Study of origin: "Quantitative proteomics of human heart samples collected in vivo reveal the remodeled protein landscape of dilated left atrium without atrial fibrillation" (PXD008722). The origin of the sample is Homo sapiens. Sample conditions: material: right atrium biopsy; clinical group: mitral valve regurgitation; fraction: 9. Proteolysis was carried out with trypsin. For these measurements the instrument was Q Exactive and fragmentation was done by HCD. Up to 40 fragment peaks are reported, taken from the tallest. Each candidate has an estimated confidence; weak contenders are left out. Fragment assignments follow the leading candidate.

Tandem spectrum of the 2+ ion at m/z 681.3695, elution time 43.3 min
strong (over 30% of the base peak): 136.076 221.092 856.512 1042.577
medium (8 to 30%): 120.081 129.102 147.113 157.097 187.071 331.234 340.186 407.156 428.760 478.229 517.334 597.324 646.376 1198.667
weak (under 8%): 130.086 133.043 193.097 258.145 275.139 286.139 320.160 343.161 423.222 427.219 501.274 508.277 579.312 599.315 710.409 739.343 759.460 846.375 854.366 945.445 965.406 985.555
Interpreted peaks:
* 147.113 = y1 +K
* 331.234 = y3 +AI
* 517.334 = y5 +SV
* 646.376 = y6 +E
* 759.460 = y7 +L
* 856.512 = y8 +P
* 428.760 = y8^2
* 985.555 = y9 +E
* 1042.577 = y10 +G
* 1198.667 = y12 +GV
* 221.092 = b2 +YG
* 320.160 = b3 +V
* 129.102 = y1-H2O
* 130.086 = y1-NH3
* 193.097 = a2
* 157.097 = int. GV
* 187.071 = int. GE
* 258.145 = int. SVA
* 286.139 = int. VGE
* 340.186 = int. EPL
* 343.161 = int. GVGE
* 427.219 = int. PLES
* 597.324 = int. PLESVA
* 136.076 = imm. Y
Peptide: YGVGEPLESVAIK (confidence 99%)
Mods: none; Mass error: +0.5 ppm; Explained intensity: 79%; Bond coverage: 10 of 12; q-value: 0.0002; Taxon: Homo sapiens; Neutral mass: 1360.724 Da; Residues whose order the peaks leave open: S9-V10, A11-I12